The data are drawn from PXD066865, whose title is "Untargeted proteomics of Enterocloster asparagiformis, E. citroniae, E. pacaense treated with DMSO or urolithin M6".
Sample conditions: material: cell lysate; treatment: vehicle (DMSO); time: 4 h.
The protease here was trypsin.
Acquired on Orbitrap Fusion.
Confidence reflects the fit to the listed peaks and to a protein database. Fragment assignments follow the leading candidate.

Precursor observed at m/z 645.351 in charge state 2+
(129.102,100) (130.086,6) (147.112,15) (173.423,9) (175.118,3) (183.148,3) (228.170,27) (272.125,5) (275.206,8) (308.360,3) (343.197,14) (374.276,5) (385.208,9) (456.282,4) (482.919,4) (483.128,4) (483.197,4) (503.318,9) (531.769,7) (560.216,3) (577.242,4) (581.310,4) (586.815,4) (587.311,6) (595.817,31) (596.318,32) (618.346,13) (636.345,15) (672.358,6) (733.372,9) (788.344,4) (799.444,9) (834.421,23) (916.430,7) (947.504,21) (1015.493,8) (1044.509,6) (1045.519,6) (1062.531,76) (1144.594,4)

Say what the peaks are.
147.112 is y1; 275.206 is y2; 374.276 is y3; 503.318 is y4; 618.346 is y5; 733.372 is y6; 834.421 is y7; 947.504 is y8; 1062.531 is y9; 531.769 is y9(2+); 595.817 is y10(2+); 228.170 is b2; 343.197 is b3; 456.282 is b4; 672.358 is b6; 916.430 is b8; 1015.493 is b9; 129.102 is y1-H2O; 130.086 is y1-NH3; 586.815 is y10-H2O(2+); 636.345 is precursor-H2O(2+); 596.318 is y10(2+) 13C

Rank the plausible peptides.
VKDLTDDEVKK
Est. probability: 99%

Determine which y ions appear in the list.
y1, y2, y3, y4, y5, y6, y7, y8, y9 and y10.

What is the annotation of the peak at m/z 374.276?
m/z 374.276 is identified as y3, representing the last 3 residues (VKK), charge 1+.

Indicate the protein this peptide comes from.
Small ribosomal subunit protein uS13 (rpsM, A0A3E2V8Y6, Enterocloster citroniae), residues 45 to 55 (shared; other genes: 2).